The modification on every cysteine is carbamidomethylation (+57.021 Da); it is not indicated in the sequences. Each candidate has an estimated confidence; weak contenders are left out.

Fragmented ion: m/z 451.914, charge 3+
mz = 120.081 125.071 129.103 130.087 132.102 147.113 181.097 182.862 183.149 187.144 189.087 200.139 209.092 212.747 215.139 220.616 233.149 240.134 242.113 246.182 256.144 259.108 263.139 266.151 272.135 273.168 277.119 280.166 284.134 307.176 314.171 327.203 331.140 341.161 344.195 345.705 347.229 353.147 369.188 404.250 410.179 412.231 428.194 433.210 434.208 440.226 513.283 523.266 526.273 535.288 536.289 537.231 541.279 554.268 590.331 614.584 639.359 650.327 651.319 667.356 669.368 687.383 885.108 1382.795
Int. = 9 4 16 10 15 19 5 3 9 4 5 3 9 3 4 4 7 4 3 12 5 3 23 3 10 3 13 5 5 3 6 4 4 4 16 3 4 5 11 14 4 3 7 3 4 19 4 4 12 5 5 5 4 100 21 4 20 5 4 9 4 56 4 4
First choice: RDPANLPWGSLK
Confidence in the match: confident, 99%
Elemental formula: C61H96N18O17
Calculated monoisotopic mass: 1352.7201 Da
Matched intensity: 62%
Cleavages seen: 9 of 11
Protein's organism: Saccharomyces cerevisiae
Neutral mass: 1352.720 Da
Residues whose order the peaks leave open: R1-D2, S10-L11
Peak assignments: 147.11 [y1], 347.23 [y3], 404.25 [y4], 590.33 [y5], 687.38 [y6], 344.20 [y6^2+], 272.14 [b2], 369.19 [b3], 440.23 [b4], 220.62 [b4^2+], 554.27 [b5], 667.36 [b6], 129.10 [y1-18], 130.09 [y1-17], 669.37 [y6-18], 650.33 [b6-17], 412.23 [a4], 526.27 [a5], 639.36 [a6], 331.14 [internal WGS], 341.16 [internal PWG], 428.19 [internal PWGS], 541.28 [internal PWGSL]

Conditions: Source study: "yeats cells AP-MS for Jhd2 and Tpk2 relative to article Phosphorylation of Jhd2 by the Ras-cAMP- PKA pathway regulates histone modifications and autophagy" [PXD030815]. Sample species: Saccharomyces cerevisiae. Experimental condition: material: affinity-purified protein complexes from cell lysate; medium: YPD rich medium; time: grown to OD600 1.0; extract: anti-FLAG or IgG bead affinity purification, on-bead trypsin digest. The digestion used trypsin. The peptide ions were fragmented by HCD; the mass spectrometer was Q Exactive HF.